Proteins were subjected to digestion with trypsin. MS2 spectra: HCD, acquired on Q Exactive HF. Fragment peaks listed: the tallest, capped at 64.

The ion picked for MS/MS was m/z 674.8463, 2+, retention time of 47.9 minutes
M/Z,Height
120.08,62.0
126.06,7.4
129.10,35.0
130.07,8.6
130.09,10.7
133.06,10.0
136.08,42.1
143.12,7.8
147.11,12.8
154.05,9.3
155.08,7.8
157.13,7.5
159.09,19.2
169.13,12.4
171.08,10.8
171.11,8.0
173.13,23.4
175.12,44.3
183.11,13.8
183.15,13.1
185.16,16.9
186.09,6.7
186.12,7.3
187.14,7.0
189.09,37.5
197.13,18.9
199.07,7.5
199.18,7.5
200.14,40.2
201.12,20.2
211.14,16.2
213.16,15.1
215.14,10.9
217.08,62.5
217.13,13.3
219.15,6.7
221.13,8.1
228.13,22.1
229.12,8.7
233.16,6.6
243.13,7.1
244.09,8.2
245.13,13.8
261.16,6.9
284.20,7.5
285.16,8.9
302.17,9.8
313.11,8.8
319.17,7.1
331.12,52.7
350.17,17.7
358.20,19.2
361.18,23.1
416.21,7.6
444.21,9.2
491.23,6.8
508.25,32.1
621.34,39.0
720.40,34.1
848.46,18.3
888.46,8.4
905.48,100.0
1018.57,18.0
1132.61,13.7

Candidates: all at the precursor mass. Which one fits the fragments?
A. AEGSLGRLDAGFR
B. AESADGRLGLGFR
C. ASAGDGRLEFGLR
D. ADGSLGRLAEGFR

Option D, ADGSLGRLAEGFR. A count of matched b and y ions gives 1 for A, 1 for B, 2 for C and 8 for D.

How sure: 0.90
Annotation:
175.12  y1+ +R
508.25  y4+ +EGF
848.46  y7+ +RLA
905.48  y8+ +G
1018.57  y9+ +L
244.09  b3+ +ADG
331.12  b4+ +S
444.21  b5+ +L
491.23  y4-NH3+
888.46  y8-NH3+
313.11  b4-H2O+
416.21  a5+
120.08  immonium F